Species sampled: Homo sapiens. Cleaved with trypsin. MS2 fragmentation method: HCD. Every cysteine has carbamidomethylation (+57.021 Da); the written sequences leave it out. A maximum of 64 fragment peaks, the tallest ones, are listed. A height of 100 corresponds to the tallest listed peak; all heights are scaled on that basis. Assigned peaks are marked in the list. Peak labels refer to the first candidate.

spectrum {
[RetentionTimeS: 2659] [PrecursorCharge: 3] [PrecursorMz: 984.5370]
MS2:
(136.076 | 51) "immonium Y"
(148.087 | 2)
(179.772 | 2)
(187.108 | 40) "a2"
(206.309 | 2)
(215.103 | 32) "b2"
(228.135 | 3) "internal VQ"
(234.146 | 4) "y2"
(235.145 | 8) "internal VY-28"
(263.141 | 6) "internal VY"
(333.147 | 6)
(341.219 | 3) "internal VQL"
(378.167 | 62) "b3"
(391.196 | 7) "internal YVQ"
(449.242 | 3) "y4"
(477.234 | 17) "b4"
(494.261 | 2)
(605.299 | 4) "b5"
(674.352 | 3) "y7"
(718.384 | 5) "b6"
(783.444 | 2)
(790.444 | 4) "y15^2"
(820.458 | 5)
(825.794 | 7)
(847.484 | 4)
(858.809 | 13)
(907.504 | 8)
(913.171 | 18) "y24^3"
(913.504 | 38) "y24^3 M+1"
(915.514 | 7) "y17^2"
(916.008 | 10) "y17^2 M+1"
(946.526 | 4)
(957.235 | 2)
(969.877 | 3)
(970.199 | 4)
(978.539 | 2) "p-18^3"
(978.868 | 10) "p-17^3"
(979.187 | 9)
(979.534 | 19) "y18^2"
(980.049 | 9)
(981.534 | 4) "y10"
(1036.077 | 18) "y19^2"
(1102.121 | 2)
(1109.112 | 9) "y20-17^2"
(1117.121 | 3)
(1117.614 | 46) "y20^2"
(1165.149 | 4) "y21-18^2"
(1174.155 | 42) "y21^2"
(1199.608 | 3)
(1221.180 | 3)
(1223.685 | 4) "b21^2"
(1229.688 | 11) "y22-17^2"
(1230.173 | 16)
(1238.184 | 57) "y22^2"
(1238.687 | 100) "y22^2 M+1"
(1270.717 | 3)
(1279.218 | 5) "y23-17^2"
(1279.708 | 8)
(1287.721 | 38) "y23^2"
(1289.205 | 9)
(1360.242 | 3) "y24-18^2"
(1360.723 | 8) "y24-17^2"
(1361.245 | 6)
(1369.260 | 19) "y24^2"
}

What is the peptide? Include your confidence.
DVYVQLYLQHLTARNRPPLPAGTNSK
How sure: 99%
Alternatives: -